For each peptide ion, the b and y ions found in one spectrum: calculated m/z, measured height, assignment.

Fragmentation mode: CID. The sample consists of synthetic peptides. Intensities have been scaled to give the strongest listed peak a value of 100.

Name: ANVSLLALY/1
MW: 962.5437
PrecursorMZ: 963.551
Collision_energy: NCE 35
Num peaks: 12
295.165 1 y2
366.202 1 y3
372.188 1 b4
479.286 1 y4
485.272 2 b5
592.370 1 y5
598.356 6 b6
669.393 23 b7
679.403 2 y6
778.471 1 y7
782.477 100 b8
892.514 1 y8

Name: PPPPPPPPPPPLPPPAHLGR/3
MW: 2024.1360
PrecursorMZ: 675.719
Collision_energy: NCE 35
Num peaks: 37
232.140 1 y2
241.645 4 y4 2+
277.164 3 y5 2+
292.166 10 b3
345.224 3 y3
374.217 19 y7 2+
389.218 41 b4
422.743 100 y8 2+
479.285 3 y9 2+
482.283 3 y4
486.271 28 b5
553.320 5 y5
576.338 26 y11 2+
583.324 14 b6
624.864 18 y12 2+
650.373 17 y6
673.391 1 y13 2+
680.377 2 b7
721.917 4 y14 2+
747.426 21 y7
770.443 8 y15 2+
777.429 10 b8
840.967 5 b17 2+
844.479 50 y8
867.496 7 y17 2+
874.482 14 b9
897.509 2 b18 2+
916.023 9 y18 2+
926.019 5 b19 2+
957.563 3 y9
964.549 8 y19 2+
971.535 4 b10
1054.616 10 y10
1068.588 2 b11
1151.668 6 y11
1181.672 21 b12
1345.774 1 y13

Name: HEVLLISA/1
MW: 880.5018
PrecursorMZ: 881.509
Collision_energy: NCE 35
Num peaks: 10
267.109 1 b2
290.171 1 y3
366.177 3 b3
403.255 1 y4
479.261 8 b4
592.345 36 b5
615.408 2 y6
705.429 100 b6
744.450 1 y7
792.461 32 b7

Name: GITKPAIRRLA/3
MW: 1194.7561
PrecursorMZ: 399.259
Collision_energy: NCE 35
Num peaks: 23
171.113 6 b2
180.124 1 y3 2+
203.139 1 y2
249.158 1 b5 2+
258.174 1 y4 2+
272.160 1 b3
314.716 1 y5 2+
341.218 2 b7 2+
350.235 2 y6 2+
359.240 2 y3
400.255 1 b4
419.269 1 b8 2+
462.809 14 y8 2+
497.308 1 b5
497.319 1 b9 2+
513.333 100 y9 2+
515.341 1 y4
568.345 1 b6
628.425 1 y5
681.429 1 b7
699.462 1 y6
796.515 1 y7
837.531 1 b8

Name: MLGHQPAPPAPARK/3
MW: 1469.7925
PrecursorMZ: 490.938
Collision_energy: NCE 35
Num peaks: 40
147.113 1 y1
152.111 1 y2 2+
220.110 1 b4 2+
236.156 2 y4 2+
245.132 2 b2
271.674 1 y5 2+
284.139 1 b5 2+
302.153 1 b3
303.214 1 y2
320.200 4 y6 2+
332.665 1 b6 2+
368.727 100 y7 2+
374.251 1 y3
404.245 2 y8 2+
416.710 20 b8 2+
439.212 2 b4
452.772 4 y9 2+
465.237 5 b9 2+
471.304 13 y4
500.755 5 b10 2+
516.801 2 y10 2+
542.341 3 y5
549.282 1 b11 2+
567.271 4 b5
584.800 1 b12 2+
585.331 1 y11 2+
613.841 12 y12 2+
639.394 22 y6
662.851 2 b13 2+
664.324 2 b6
670.383 5 y13 2+
735.361 46 b7
736.446 42 y7
807.484 1 y8
832.413 1 b8
904.536 1 y9
929.466 1 b9
1000.503 1 b10
1032.595 1 y10
1097.556 1 b11

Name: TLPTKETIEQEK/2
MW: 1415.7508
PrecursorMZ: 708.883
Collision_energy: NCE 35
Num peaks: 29
215.139 1 b2
276.155 1 y2
312.192 1 b3
374.198 1 y6 2+
386.216 1 b7 2+
404.214 1 y3
413.239 1 b4
442.758 1 b8 2+
502.767 3 y8 2+
507.279 1 b9 2+
533.257 2 y4
541.334 1 b5
553.290 2 y9 2+
601.817 100 y10 2+
635.830 1 b11 2+
646.341 1 y5
658.359 2 y11 2+
670.377 2 b6
747.388 4 y6
771.425 1 b7
876.431 7 y7
884.509 1 b8
1004.526 2 y8
1013.551 1 b9
1105.573 1 y9
1141.610 1 b10
1202.626 9 y10
1270.652 1 b11
1315.710 1 y11

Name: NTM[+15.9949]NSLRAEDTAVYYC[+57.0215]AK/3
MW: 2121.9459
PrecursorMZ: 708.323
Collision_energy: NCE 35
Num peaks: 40
216.098 2 b2
218.150 1 y2
271.126 1 y4 2+
352.657 2 y5 2+
363.133 3 b3
378.181 16 y3
402.191 3 y6 2+
417.200 3 b7 2+
452.719 5 b8 2+
477.176 2 b4
488.234 3 y8 2+
517.240 11 b9 2+
541.244 35 y4
574.754 18 b10 2+
610.269 4 y10 2+
625.278 35 b11 2+
645.787 8 y11 2+
660.796 54 b12 2+
677.292 24 b6
704.307 5 y5
723.838 11 y12 2+
780.380 8 y13 2+
791.862 29 b14 2+
803.376 100 y6
833.393 6 b7
873.394 10 b15 2+
874.413 26 y7
880.917 18 y15 2+
904.431 5 b8
953.409 4 b16 2+
975.460 14 y8
988.927 10 b17 2+
1004.959 2 y17 2+
1033.473 6 b9
1090.487 13 y9
1148.500 3 b10
1219.530 2 y10
1249.548 1 b11
1290.567 2 y11
1320.585 2 b12

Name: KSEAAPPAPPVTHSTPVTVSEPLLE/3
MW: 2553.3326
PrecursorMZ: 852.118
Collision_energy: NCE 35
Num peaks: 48
244.129 1 b5 2+
261.145 3 y2
341.182 1 b7 2+
345.177 1 b3
374.229 1 y3
416.214 2 b4
425.227 1 b9 2+
471.281 18 y4
487.251 2 b5
523.287 2 b11 2+
584.304 2 b6
600.324 5 y5
642.341 4 b13 2+
681.357 3 b7
685.857 5 b14 2+
687.356 11 y6
736.381 12 b15 2+
752.394 6 b8
755.393 5 y14 2+
786.424 7 y7
804.928 7 y15 2+
834.441 34 b17 2+
884.965 7 b18 2+
887.472 4 y8
901.980 3 y17 2+
934.499 23 b19 2+
937.499 3 y18 2+
946.499 4 b10
978.015 12 b20 2+
986.025 5 y19 2+
986.540 2 y9
1034.552 6 y20 2+
1042.537 100 b21 2+
1045.568 3 b11
1083.593 5 y10
1091.063 5 b22 2+
1105.589 2 y22 2+
1146.615 15 b12
1147.605 82 b23 2+
1184.641 2 y11
1204.147 29 b24 2+
1213.626 13 y24 2+
1271.673 3 y12
1283.674 1 b13
1370.706 1 b14
1408.732 1 y13
1471.754 1 b15
1509.780 1 y14

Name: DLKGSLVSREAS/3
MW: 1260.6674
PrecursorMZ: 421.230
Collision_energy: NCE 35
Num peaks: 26
177.087 1 y2
179.110 1 b3 2+
229.118 3 b2
251.137 1 b5 2+
275.135 13 y5 2+
306.130 2 y3
307.679 6 b6 2+
324.669 30 y6 2+
357.213 73 b3
381.211 3 y7 2+
400.729 11 b8 2+
453.238 1 y9 2+
462.231 6 y4
478.780 8 b9 2+
501.267 13 b5
517.285 9 y10 2+
543.301 23 b10 2+
549.263 100 y5
573.828 3 y11 2+
578.820 82 b11 2+
614.351 79 b6
648.331 7 y6
713.419 9 b7
800.451 1 b8
905.469 1 y9
956.552 1 b9

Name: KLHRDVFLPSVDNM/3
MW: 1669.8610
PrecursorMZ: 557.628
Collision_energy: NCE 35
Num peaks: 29
190.126 1 b3 2+
242.186 1 b2
264.101 9 y2
268.177 2 b4 2+
325.690 4 b5 2+
375.224 2 b6 2+
379.128 8 y3
379.245 8 b3
448.759 6 b7 2+
478.197 3 y4
505.301 45 b8 2+
535.346 2 b4
565.229 1 y5
597.343 30 b10 2+
646.819 93 y11 2+
646.877 93 b11 2+
650.373 1 b5
662.281 16 y6
704.391 100 b12 2+
715.348 2 y12 2+
749.442 1 b6
771.890 6 y13 2+
775.365 3 y7
896.510 1 b7
922.434 1 y8
1009.594 3 b8
1021.502 1 y9
1106.647 1 b9
1136.529 1 y10